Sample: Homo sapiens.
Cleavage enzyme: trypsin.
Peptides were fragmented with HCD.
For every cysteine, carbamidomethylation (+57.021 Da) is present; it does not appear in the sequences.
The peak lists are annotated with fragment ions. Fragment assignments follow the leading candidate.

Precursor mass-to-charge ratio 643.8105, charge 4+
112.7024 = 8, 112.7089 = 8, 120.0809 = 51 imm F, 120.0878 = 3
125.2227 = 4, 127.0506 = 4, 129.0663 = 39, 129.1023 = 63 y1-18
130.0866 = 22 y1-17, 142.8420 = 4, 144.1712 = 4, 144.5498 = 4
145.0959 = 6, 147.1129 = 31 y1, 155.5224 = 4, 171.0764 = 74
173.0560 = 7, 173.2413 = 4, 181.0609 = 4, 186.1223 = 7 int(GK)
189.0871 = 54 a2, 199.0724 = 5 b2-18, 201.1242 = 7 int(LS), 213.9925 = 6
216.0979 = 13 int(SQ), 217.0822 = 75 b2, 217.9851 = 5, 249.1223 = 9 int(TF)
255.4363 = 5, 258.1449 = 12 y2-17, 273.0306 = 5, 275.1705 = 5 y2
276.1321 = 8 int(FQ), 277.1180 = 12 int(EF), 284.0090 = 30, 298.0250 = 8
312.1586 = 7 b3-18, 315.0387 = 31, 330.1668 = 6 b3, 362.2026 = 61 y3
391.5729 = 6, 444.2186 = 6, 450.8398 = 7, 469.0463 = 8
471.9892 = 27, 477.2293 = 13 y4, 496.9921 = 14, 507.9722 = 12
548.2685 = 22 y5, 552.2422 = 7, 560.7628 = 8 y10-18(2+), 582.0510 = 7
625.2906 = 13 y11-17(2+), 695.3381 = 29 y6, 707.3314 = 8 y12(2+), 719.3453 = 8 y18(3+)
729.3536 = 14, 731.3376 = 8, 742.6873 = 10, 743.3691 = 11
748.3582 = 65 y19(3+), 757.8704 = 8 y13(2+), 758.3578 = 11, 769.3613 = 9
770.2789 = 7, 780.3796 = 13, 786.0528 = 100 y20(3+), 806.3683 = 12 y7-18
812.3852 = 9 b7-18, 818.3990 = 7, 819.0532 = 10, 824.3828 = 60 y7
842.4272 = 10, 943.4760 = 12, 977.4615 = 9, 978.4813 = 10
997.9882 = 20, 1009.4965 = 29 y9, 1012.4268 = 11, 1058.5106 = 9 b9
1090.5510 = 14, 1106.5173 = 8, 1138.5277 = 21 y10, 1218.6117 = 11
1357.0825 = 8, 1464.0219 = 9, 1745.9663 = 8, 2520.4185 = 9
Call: TDLSQEREVTFQEGKEFADSQK (very strong, 99%)
Mods: none; Mass error: +1.6 ppm; Protein's organism: Homo sapiens; Neutral mass: 2571.213 Da; Residues the ladder does not order: T1-D2, Q5-V9, F11-Q12, G14-K15